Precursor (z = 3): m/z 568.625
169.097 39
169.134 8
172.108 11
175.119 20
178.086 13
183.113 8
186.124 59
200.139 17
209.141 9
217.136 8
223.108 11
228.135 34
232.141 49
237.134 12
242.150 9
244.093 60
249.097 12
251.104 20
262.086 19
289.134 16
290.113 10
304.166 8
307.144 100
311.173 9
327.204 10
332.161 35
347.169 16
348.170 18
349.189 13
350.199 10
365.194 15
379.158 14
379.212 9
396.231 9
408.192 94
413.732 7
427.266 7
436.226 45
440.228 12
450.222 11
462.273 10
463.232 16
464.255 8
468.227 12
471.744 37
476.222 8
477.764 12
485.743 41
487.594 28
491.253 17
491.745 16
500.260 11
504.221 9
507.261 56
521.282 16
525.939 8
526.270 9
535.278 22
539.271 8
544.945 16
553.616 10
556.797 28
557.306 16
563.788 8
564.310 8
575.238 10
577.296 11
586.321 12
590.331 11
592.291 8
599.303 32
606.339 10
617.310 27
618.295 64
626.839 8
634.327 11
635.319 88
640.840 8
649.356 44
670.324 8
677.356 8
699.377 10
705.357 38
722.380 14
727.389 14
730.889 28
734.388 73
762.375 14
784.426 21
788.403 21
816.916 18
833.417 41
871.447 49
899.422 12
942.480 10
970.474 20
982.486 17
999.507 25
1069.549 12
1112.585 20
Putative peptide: AGDYK[Carbamidomethyl]IQHVQVTC[Carbamidomethyl]K
P(correct): 90%
Chemical formula: C73H118N22O23S | Measured neutral mass: 1702.853 Da | Order not fixed by the main ion series: C13-K14
Interpreted peaks:
y2: 307.144
y3: 408.192
y4: 507.261
y5: 635.319
y6: 734.388
y7: 871.447
y7²⁺: 436.226
y8: 999.507
y8²⁺: 500.260
y9: 1112.585
y9²⁺: 556.797
y10²⁺: 649.356
y11²⁺: 730.889
y11³⁺: 487.594
y12²⁺: 788.403
y12³⁺: 525.939
y13²⁺: 816.916
y13³⁺: 544.945
b3: 244.093
b6: 705.357
b7: 833.417
b8: 970.474
b8²⁺: 485.743
b9: 1069.549
b9²⁺: 535.278
b10²⁺: 599.303
y2-H2O: 289.134
y2-NH3: 290.113
y5-H2O: 617.310
y5-NH3: 618.295
y8-NH3: 982.486
y8-H2O²⁺: 491.253
y8-NH3²⁺: 491.745
y10-NH3²⁺: 640.840
y11-NH3²⁺: 722.380
b9-H2O²⁺: 526.270
a8: 942.480
internal VQ-CO: 200.139
internal HV-CO: 209.141
internal VQ: 228.135
internal HV: 237.134
internal IQ: 242.150
internal TC[Carbamidomethyl]: 262.086
internal VQV: 327.204
internal YK[Carbamidomethyl]: 349.189
internal QHV: 365.194
internal IQH: 379.212
internal K[Carbamidomethyl]IQ: 427.266
internal YK[Carbamidomethyl]I: 462.273
internal DYK[Carbamidomethyl]I: 577.296
internal YK[Carbamidomethyl]IQ: 590.331

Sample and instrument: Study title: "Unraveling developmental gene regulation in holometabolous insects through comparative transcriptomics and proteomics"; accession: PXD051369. This sample is of Bombyx mori origin. Digestion enzyme: trypsin. Measured on Orbitrap Exploris 480 (HCD).